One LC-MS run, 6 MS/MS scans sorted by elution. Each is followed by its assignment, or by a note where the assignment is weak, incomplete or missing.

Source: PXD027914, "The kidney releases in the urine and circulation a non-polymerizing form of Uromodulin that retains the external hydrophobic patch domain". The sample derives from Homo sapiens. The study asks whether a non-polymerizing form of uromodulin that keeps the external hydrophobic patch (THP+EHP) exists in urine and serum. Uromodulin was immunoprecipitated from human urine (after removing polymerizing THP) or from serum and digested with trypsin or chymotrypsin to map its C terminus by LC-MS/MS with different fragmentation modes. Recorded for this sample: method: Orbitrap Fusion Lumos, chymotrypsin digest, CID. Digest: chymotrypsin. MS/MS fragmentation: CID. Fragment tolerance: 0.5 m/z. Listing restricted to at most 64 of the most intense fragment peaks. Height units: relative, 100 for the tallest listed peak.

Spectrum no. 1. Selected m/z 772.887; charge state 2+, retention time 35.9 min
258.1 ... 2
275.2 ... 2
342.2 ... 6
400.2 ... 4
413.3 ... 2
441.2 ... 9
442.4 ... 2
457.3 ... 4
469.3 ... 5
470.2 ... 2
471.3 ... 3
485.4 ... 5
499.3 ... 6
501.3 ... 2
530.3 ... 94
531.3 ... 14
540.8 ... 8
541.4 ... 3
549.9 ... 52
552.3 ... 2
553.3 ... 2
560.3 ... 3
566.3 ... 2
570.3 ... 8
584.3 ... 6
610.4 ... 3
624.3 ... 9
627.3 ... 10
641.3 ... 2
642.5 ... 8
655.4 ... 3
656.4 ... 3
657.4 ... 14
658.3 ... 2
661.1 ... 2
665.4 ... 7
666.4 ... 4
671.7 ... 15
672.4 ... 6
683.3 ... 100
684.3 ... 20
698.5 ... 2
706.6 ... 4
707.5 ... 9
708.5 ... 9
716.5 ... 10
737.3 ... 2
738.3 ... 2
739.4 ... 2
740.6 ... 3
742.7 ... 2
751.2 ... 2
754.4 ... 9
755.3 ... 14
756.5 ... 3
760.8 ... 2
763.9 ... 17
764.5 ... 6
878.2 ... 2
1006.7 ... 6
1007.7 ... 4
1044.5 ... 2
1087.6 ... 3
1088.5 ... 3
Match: unidentified

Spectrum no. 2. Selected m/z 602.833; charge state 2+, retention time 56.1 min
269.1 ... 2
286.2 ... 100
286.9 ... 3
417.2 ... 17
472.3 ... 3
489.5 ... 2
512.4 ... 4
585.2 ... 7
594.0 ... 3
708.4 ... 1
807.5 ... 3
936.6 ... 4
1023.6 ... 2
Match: ILRPEVVESY (high, 90%)
Ion assignments: 269.1 = y2+, 708.4 = b6+, 807.5 = b7+, 936.6 = b8+, 1023.6 = b9+, 512.4 = b9++, 594.0 = p-H2O++

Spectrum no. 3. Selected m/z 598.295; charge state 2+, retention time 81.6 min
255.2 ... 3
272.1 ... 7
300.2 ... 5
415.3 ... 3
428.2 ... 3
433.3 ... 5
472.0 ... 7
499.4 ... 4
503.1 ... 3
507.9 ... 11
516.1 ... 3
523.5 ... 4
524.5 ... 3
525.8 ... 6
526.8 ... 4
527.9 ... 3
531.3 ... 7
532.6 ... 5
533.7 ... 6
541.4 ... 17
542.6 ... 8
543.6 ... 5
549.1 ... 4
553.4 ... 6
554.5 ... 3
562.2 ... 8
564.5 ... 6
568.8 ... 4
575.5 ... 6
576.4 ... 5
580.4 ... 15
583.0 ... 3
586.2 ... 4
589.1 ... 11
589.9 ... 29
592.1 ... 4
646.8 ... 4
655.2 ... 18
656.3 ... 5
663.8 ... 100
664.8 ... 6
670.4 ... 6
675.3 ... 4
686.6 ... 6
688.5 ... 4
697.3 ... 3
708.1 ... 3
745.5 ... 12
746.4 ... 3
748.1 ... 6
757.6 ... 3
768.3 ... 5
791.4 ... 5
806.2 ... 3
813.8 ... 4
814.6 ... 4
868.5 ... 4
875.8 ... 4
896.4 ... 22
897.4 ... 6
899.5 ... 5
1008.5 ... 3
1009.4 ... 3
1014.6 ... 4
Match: WIKIPC(+57.02)TDY (very high, 98%)
Ion assignments: 655.2 = y5+, 768.3 = y6+, 896.4 = y7+, 1009.4 = y8+, 300.2 = b2+, 428.2 = b3+, 541.4 = b4+, 899.5 = b7+, 1014.6 = b8+, 507.9 = b8++, 272.1 = a2+, 589.1 = p-H2O++, 656.3 = y5+ iso1, 897.4 = y7+ iso1

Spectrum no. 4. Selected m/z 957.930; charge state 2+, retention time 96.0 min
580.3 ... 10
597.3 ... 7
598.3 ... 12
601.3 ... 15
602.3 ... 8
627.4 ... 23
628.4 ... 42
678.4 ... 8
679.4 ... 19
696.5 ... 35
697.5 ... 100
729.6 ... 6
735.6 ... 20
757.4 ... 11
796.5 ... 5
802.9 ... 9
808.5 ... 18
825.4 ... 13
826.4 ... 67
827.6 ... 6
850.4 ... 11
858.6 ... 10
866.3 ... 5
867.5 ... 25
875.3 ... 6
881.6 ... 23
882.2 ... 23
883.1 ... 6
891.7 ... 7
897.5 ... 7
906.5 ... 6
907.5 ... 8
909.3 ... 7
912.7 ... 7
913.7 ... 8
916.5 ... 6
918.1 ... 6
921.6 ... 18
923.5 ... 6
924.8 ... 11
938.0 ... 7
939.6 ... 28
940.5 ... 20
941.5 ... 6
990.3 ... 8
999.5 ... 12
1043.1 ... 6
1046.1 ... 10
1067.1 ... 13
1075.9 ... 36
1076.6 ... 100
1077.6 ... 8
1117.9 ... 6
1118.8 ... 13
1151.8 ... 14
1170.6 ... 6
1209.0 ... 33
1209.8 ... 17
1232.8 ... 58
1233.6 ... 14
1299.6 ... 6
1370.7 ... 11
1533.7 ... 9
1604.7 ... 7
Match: RVELEDWAGNEAYAEY (high, 90%)
Ion assignments: 916.5 = y8+, 627.4 = b5+, 999.5 = b8+, 1170.6 = b10+, 1299.6 = b11+, 1370.7 = b12+, 1533.7 = b13+, 1604.7 = b14+, 802.9 = b14++, 867.5 = b15++, 598.3 = y5-H2O+

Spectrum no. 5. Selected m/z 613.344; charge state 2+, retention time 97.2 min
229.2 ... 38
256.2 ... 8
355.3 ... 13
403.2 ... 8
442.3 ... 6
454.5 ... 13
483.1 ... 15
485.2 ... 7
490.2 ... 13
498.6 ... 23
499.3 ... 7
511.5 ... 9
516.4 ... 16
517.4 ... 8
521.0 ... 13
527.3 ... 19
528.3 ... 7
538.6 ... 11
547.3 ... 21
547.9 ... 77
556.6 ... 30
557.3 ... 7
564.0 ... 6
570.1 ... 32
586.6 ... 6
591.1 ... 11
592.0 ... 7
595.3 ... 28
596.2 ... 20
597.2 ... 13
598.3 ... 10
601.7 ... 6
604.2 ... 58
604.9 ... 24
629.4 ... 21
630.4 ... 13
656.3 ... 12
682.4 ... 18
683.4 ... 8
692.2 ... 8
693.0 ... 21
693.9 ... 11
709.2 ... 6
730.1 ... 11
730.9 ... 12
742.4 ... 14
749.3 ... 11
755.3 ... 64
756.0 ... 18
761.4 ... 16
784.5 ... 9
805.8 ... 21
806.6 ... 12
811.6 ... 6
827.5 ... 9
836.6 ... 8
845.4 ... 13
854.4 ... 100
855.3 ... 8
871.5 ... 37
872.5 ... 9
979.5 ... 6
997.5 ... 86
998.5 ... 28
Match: GVVVSGAGAEGLPL (very high, 98%)
Ion assignments: 229.2 = y2+, 656.3 = y7+, 784.5 = y9+, 871.5 = y10+, 256.2 = b3+, 355.3 = b4+, 442.3 = b5+, 499.3 = b6+, 570.1 = b7+, 827.5 = b10+, 997.5 = b12+, 709.2 = y8-H2O+, 979.5 = b12-H2O+, 604.2 = p-H2O++, 872.5 = y10+ iso1, 998.5 = b12+ iso1

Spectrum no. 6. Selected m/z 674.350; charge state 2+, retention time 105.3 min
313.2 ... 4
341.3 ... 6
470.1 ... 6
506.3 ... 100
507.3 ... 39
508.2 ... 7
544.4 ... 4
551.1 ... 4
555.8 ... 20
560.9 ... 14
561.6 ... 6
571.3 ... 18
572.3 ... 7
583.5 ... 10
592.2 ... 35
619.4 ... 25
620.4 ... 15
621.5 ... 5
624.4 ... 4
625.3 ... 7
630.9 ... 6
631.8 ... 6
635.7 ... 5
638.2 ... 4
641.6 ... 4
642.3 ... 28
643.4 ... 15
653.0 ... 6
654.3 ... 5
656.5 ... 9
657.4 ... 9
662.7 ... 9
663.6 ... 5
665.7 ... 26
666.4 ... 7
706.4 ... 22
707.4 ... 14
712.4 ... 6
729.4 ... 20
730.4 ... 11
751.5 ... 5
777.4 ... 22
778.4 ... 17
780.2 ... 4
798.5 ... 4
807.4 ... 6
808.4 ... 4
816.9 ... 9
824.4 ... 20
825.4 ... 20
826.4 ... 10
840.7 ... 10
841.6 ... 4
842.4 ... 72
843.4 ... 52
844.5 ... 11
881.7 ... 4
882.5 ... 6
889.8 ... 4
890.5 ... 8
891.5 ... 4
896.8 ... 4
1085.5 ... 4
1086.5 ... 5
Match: SQNQIASLPSGVF (high, 90%)
Ion assignments: 506.3 = y5+, 619.4 = y6+, 706.4 = y7+, 777.4 = y8+, 890.5 = y9+, 571.3 = b5+, 642.3 = b6+, 729.4 = b7+, 842.4 = b8+, 313.2 = b3-NH3+, 624.4 = b6-H2O+, 625.3 = b6-NH3+, 712.4 = b7-NH3+, 824.4 = b8-H2O+, 665.7 = p-H2O++, 507.3 = y5+ iso1, 572.3 = b5+ iso1, 643.4 = b6+ iso1, 730.4 = b7+ iso1, 891.5 = y9+ iso1